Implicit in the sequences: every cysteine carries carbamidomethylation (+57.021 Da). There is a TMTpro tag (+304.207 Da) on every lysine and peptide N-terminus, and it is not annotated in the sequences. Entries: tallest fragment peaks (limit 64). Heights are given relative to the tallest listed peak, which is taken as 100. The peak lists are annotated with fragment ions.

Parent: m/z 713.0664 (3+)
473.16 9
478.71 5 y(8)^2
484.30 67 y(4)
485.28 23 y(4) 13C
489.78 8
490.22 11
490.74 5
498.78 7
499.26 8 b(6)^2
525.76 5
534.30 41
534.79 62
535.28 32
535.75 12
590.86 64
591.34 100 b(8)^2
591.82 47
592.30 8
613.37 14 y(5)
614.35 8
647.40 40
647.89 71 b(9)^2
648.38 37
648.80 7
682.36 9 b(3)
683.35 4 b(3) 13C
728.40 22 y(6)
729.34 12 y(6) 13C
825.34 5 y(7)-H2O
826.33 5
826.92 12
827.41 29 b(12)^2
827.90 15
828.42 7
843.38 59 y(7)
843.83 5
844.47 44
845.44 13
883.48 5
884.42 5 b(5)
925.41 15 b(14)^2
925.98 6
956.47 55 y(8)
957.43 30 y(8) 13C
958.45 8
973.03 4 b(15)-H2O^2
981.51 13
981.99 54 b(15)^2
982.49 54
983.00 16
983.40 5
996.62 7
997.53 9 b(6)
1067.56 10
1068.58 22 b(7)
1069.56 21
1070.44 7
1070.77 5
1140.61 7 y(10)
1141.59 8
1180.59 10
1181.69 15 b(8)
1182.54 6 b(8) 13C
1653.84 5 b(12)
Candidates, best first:
  TYIN(deam)SLAILDDEPVIR 75%
  TYINSLAILDDEPVIR with an M+1 precursor 10%
Deamidation and a 13C precursor both add about 1 Da.
Measured neutral mass: 2136.177 Da

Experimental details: Material from Macaca mulatta was analysed. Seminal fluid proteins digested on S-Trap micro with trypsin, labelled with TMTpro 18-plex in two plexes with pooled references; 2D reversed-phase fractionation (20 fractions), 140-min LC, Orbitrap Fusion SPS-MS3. Sample conditions: run type: fraction series; material: seminal fluid; mixed conditions: pre-THC, moderate THC, heavy THC and post-discontinuation samples plus pooled reference. Proteolysis was carried out with trypsin. Run on Orbitrap Fusion. Expect fragment mass errors of up to 0.5 m/z.